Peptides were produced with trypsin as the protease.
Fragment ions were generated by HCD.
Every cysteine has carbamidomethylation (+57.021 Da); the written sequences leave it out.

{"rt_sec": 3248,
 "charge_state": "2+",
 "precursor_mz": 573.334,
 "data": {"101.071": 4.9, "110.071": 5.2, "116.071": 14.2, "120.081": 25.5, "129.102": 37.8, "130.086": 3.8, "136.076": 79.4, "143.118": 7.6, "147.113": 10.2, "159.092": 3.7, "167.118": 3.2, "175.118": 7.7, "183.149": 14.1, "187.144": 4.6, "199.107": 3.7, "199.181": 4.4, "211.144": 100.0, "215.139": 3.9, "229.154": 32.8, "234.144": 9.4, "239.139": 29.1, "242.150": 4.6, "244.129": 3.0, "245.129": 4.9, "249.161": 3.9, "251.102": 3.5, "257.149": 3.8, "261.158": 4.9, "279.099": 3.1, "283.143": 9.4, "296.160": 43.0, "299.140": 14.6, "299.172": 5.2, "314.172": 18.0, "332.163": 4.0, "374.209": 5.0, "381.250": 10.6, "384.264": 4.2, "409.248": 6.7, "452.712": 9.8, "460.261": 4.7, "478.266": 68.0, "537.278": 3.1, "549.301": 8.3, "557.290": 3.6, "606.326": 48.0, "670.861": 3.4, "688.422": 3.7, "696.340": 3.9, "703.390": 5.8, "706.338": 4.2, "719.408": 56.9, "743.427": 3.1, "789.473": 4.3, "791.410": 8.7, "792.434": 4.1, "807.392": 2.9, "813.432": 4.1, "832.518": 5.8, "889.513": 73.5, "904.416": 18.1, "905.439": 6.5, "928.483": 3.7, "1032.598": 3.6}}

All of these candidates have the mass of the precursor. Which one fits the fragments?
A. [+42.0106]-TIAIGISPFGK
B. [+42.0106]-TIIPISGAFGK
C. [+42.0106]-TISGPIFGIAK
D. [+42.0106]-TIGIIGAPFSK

D - [+42.0106]-TIGIIGAPFSK.

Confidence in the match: 0.99
Ion assignments: 147.113: y_1, 234.144: y_2, 478.266: y_4, 549.301: y_5, 606.326: y_6, 719.408: y_7, 889.513: y_9, 257.149: b_2, 314.172: b_3, 129.102: y_1-18, 130.086: y_1-17, 239.139: b_2-18, 296.160: b_3-18, 409.248: b_4-18, 116.071: a_1, 229.154: a_2, 242.150: int(IGA), 245.129: int(PF), 332.163: int(PFS), 120.081: immonium F